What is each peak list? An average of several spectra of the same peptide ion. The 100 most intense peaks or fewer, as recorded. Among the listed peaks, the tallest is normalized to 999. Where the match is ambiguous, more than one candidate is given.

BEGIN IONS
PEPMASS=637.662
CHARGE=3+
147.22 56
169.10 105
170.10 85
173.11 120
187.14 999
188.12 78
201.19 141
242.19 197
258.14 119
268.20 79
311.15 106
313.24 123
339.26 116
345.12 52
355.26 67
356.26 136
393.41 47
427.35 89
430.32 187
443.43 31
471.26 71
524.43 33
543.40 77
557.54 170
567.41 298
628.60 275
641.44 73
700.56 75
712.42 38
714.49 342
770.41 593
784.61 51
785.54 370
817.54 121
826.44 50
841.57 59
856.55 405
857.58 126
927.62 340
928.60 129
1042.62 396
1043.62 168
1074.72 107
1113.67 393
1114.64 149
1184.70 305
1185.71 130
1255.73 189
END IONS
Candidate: DVEAAGLAAADAAAFHAALR, 0.99
PTMs: none
Calculated mass: 1909.9646 Da
Matched intensity: 66%
Bond coverage: 12 of 19
Peak annotations: 187.14: a2, 393.41: y7++, 430.32: y4, 543.40: b6, 557.54: y11++, 567.41: y5, 628.60: y13++, 714.49: y6, 784.61: y17++, 785.54: y7, 856.55: y8, 857.58: y8 isotope, 927.62: y9, 928.60: y9 isotope, 1042.62: y10, 1043.62: y10 isotope, 1113.67: y11, 1114.64: y11 isotope, 1184.70: y12, 1185.71: y12 isotope, 1255.73: y13

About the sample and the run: The sample was taken from Zea mays. How were the ions fragmented? By HCD. The fragment scans are low resolution (about ±0.5 m/z).